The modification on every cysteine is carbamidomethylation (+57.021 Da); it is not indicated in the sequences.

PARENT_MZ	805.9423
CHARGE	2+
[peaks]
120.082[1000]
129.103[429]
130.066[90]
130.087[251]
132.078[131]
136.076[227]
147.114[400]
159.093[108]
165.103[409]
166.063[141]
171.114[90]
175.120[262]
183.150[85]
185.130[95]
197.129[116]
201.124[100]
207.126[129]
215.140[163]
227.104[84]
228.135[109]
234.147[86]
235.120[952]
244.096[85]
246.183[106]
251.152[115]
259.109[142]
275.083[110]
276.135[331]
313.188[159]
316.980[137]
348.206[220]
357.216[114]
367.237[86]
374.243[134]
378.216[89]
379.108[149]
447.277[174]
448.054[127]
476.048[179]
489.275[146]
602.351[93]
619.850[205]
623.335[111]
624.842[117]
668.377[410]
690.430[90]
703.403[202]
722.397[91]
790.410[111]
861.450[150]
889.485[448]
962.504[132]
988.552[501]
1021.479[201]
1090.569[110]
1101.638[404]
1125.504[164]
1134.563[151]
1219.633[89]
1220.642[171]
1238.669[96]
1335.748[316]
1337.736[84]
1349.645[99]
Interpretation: FQPHLVWTLDQVK
Confidence: high, 99%
Other contenders: none close
PTMs: none
Elemental formula: C77H115N19O19
Calculated monoisotopic mass: 1609.8617 Da
Precursor neutral mass: 1609.870 Da
Stretches of unproven order: F1-Q2
Fragment assignments: 147.114 [y1+ +K], 246.183 [y2+ +V], 374.243 [y3+ +Q], 489.275 [y4+ +D], 602.351 [y5+ +L], 703.403 [y6+ +T], 889.485 [y7+ +W], 988.552 [y8+ +V], 1101.638 [y9+ +L], 619.850 [y10++ +H], 1335.748 [y11+ +P], 668.377 [y11++], 276.135 [b2+ +FQ], 623.335 [b5+ +PHL], 722.397 [b6+ +V], 129.103 [y1-H2O+], 130.087 [y1-NH3+], 357.216 [y3-NH3+], 259.109 [b2-NH3+], 1219.633 [b10-H2O+], 197.129 [internal TL-H2O], 207.126 [internal PH-CO], 215.140 [internal TL], 228.135 [internal QV], 235.120 [internal PH], 244.096 [internal DQ], 251.152 [internal HL], 348.206 [internal PHL], 447.277 [internal PHLV], 120.082 [Imm-F], 159.093 [Imm-W]

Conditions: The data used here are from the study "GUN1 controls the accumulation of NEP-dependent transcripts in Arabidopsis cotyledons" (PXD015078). Sample source (organism): Arabidopsis thaliana. The protein sample was treated with trypsin for digestion. MS instrument: Q Exactive.